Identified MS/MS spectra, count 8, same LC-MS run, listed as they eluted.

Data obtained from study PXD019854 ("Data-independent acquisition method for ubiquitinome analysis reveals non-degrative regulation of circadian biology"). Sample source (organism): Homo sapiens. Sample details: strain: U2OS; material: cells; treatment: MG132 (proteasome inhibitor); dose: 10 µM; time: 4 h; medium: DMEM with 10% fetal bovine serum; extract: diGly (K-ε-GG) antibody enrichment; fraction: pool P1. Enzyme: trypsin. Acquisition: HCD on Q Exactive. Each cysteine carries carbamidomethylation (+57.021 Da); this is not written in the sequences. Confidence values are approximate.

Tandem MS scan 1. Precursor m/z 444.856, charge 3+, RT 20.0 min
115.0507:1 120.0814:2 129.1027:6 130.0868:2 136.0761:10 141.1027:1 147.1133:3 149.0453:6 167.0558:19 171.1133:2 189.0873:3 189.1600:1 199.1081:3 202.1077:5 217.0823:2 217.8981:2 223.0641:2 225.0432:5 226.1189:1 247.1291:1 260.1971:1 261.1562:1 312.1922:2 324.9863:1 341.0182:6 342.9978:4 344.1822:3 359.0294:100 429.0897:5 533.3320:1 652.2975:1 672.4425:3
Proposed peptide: YDCK[GG]DEFNK (90%)
Marked peaks:
  147.1133 y1
  261.1562 y2
  652.2975 y5
  129.1027 y1-H2O
  130.0868 y1-NH3
  120.0814 immonium F
  136.0761 immonium Y

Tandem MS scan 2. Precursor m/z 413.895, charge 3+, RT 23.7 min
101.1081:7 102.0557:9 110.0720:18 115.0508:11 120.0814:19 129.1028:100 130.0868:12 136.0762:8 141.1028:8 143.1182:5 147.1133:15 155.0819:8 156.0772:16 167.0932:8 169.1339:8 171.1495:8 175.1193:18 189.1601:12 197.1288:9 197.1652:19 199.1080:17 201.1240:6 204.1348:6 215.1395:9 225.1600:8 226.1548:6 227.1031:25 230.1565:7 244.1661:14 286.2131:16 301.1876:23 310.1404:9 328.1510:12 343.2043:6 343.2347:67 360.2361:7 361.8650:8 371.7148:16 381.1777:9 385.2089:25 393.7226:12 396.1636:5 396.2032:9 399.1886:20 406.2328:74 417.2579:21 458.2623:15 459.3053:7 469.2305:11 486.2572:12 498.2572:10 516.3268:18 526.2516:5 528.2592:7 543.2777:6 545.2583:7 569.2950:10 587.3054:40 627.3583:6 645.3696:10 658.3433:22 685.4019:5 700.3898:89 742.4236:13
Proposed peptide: VPETAPEVK[GG]R (90%)
Marked peaks:
  175.1193 y1
  417.2579 y2
  516.3268 y3
  645.3696 y4
  742.4236 y5
  371.7148 y5 2+
  197.1288 b2
  498.2572 b5
  627.3583 y4-H2O
  169.1339 a2
  102.0557 immonium E

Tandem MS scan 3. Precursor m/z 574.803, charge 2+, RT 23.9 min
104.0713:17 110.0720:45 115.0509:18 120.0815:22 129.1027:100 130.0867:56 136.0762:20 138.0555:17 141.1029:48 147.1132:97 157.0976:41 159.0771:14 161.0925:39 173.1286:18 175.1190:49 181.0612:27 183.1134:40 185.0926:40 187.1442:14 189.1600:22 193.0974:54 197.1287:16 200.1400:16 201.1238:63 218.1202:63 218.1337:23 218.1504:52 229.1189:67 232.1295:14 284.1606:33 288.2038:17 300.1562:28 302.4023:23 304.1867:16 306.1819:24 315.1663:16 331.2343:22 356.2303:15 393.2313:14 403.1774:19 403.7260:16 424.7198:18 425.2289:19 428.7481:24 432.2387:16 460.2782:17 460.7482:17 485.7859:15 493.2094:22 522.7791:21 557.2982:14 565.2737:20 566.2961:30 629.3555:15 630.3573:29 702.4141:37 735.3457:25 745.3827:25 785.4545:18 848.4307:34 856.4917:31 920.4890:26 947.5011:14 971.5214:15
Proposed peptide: LDAM[Oxidation]K[GG]ELAK (99%)
Marked peaks:
  147.1132 y1
  218.1504 y2
  331.2343 y3
  460.2782 y4
  702.4141 y5
  425.2289 y6 2+
  920.4890 y7
  460.7482 y7 2+
  229.1189 b2
  300.1562 b3
  129.1027 y1-H2O
  130.0867 y1-NH3
  200.1400 y2-H2O
  785.4545 y6-CH4SO
  393.2313 y6-CH4SO 2+
  856.4917 y7-CH4SO
  428.7481 y7-CH4SO 2+
  971.5214 y8-CH4SO
  201.1238 a2
  566.2961 precursor-NH3 2+

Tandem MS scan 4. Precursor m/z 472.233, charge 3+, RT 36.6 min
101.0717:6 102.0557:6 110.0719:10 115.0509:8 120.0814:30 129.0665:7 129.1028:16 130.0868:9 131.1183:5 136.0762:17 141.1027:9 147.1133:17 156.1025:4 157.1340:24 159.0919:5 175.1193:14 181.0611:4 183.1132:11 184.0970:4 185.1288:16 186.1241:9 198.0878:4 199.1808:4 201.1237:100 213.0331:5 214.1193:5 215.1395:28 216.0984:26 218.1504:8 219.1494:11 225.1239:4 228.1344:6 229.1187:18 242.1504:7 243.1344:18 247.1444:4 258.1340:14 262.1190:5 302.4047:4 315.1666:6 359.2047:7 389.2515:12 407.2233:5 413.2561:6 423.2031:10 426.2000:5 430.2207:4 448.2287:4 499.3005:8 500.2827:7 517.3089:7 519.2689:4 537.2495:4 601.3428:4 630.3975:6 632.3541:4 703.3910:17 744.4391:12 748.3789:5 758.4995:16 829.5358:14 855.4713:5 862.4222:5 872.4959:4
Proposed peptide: LEVFNM[Oxidation]K[GG]TM[Oxidation]R (90%)
Marked peaks:
  175.1193 y1
  423.2031 y3
  537.2495 y7 2+
  243.1344 b2
  359.2047 y3-CH4SO
  601.3428 y4-CH4SO
  748.3789 y5-CH4SO
  862.4222 y6-CH4SO
  225.1239 b2-H2O
  215.1395 a2
  102.0557 immonium E
  120.0814 immonium F

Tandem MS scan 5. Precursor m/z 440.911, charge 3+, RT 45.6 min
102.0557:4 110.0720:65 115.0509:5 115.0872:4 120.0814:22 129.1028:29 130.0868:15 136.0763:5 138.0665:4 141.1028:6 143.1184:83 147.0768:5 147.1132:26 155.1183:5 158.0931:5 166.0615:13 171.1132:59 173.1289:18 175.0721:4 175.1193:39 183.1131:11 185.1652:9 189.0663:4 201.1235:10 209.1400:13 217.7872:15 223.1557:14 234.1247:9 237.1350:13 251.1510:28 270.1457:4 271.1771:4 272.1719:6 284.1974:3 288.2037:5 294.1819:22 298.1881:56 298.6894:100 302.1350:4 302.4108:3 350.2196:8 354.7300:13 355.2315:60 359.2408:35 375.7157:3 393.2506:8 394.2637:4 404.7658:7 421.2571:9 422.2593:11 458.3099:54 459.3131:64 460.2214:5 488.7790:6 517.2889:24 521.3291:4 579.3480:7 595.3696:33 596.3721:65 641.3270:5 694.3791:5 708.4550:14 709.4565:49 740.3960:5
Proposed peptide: LSSPK[GG]DSVVFK (90%)
Marked peaks:
  147.1132 y1
  294.1819 y2
  393.2506 y3
  579.3480 y5
  694.3791 y6
  517.2889 y8 2+
  201.1235 b2
  129.1028 y1-H2O
  130.0868 y1-NH3
  183.1131 b2-H2O
  270.1457 b3-H2O
  173.1289 a2
  120.0814 immonium F
Probably co-isolated: AVLHVALR (2+), giving b2 171.1132, y1 175.1193, b3 284.1974, y2 288.2037, y3 359.2408, b4 421.2571, y4 458.3099, y5 595.3696, y6 708.4550

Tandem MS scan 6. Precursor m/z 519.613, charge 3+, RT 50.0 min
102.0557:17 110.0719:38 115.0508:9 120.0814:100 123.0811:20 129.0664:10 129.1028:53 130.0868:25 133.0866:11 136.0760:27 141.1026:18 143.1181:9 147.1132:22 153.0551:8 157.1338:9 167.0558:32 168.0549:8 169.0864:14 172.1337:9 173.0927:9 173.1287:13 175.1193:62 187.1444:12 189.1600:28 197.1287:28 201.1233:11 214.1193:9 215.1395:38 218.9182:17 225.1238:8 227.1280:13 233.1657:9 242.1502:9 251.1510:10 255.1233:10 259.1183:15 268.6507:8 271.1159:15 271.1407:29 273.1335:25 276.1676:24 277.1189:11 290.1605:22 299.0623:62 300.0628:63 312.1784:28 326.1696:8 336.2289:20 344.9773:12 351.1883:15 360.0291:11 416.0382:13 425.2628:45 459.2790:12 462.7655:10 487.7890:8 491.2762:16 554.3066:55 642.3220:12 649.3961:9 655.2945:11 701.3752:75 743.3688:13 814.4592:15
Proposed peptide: VK[GG]NGETLFELHR (99%)
Marked peaks:
  175.1193 y1
  312.1784 y2
  425.2628 y3
  554.3066 y4
  701.3752 y5
  351.1883 y5 2+
  814.4592 y6
  642.3220 b5
  743.3688 b6
  268.6507 y4-H2O 2+
  102.0557 immonium E
  110.0719 immonium H
  120.0814 immonium F

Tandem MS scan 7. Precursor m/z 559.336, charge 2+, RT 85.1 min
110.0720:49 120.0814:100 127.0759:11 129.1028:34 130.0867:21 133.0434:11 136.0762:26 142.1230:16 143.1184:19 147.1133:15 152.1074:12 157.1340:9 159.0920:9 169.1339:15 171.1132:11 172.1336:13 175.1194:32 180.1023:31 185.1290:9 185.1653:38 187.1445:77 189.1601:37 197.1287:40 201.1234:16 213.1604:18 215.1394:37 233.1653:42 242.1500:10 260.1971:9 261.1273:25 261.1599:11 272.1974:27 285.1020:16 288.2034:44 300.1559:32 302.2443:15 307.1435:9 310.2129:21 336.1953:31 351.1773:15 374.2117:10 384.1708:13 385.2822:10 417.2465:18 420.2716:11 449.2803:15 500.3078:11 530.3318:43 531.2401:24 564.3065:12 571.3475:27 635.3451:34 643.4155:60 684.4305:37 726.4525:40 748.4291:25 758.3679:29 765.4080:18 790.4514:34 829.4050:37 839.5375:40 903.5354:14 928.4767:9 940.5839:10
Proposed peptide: LTLM[Oxidation]LLELR (99%)
Marked peaks:
  175.1194 y1
  288.2034 y2
  417.2465 y3
  530.3318 y4
  643.4155 y5
  790.4514 y6
  903.5354 y7
  215.1394 b2
  726.4525 y6-CH4SO
  839.5375 y7-CH4SO
  940.5839 y8-CH4SO
  197.1287 b2-H2O
  310.2129 b3-H2O
  187.1445 a2
  374.2117 internal LM[Oxidation]L

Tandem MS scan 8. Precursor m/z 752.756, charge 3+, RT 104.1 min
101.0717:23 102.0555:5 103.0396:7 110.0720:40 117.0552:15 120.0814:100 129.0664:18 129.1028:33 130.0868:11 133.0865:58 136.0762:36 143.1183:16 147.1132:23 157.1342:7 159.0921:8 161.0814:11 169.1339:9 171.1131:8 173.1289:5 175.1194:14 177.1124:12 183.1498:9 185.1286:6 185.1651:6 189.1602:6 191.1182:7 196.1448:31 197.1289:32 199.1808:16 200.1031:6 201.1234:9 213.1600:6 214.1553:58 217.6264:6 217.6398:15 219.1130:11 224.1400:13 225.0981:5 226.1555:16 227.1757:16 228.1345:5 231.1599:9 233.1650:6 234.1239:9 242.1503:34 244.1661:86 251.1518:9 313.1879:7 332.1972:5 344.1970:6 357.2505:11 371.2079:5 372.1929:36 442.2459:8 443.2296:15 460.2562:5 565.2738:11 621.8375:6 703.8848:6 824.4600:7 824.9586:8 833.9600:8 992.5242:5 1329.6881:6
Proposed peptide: QIFAIQLLSHLCIQYALPK (90%)
Marked peaks:
  147.1132 y1
  244.1661 y2
  357.2505 y3
  992.5242 y8
  621.8375 y10 2+
  242.1503 b2
  460.2562 b4
  129.1028 y1-H2O
  130.0868 y1-NH3
  226.1555 y2-H2O
  833.9600 y14-NH3 2+
  224.1400 b2-H2O
  371.2079 b3-H2O
  372.1929 b3-NH3
  442.2459 b4-H2O
  443.2296 b4-NH3
  703.8848 b12-H2O 2+
  824.4600 b14-H2O 2+
  101.0717 a1
  214.1553 a2
  157.1342 internal AI-CO
  173.1289 internal LS-CO
  185.1286 internal AI
  191.1182 internal FA-CO
  199.1808 internal LL-CO
  201.1234 internal LS
  219.1130 internal FA
  225.0981 internal SH
  227.1757 internal LL
  251.1518 internal HL
  313.1879 internal AIQ
  332.1972 internal IFA
  110.0720 immonium H
  120.0814 immonium F
  136.0762 immonium Y
  824.9586 b14-H2O 2+ isotope